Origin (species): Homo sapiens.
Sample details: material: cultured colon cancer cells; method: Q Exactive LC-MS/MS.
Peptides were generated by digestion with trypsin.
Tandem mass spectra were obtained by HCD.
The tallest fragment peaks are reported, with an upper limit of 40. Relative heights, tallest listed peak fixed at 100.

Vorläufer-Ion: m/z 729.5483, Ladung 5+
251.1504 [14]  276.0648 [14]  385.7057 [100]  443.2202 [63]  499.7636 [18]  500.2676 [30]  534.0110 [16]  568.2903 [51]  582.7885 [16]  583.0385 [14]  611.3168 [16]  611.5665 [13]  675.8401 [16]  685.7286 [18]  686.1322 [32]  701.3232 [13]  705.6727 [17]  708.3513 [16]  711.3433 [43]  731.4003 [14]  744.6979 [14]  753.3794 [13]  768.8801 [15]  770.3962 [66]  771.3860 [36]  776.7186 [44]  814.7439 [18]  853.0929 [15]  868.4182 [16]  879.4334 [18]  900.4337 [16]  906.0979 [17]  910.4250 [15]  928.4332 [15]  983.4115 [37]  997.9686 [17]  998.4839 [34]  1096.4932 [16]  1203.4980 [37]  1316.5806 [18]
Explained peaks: [(770.40, "y(7)"), (385.71, "y(7)++"), (443.22, "y(8)++ +N[Deamidated]"), (499.76, "y(9)++ +I"), (675.84, "y(12)++ +SQH"), (768.88, "y(13)++ +W"), (711.34, "y(18)+++"), (776.72, "y(20)+++ +PV"), (906.10, "y(23)+++ +C[Carbamidomethyl]DL"), (568.29, "b(5)"), (928.43, "b(8) +C[Carbamidomethyl]SI"), (1203.50, "b(10) +C[Carbamidomethyl]D"), (1316.58, "b(11) +L"), (753.38, "y(7)-NH3"), (910.43, "b(8)-H2O"), (251.15, "int. HL"), (276.06, "int. C[Carbamidomethyl]D"), (708.35, "int. PHLC[Carbamidomethyl]SI")]
Peptide call: GYPHLC[Carbamidomethyl]SIC[Carbamidomethyl]DLPVHSNKEWSQHIN[Deamidated]GASHSRR, probability 0.90
Calculated monoisotopic mass: 3642.6957 Da
Mass error: +2.6 ppm
Explained intensity: 57%
From protein: Matrin-3 (MATR3, P43243)
Protein positions: 288-318
Protein's organism: Homo sapiens
Precursor neutral mass: 3642.705 Da
Residues whose order the peaks leave open: G1-L5, C6-I8, C9-D10, P12-V13, H14-E18, S20-H22, G25-R31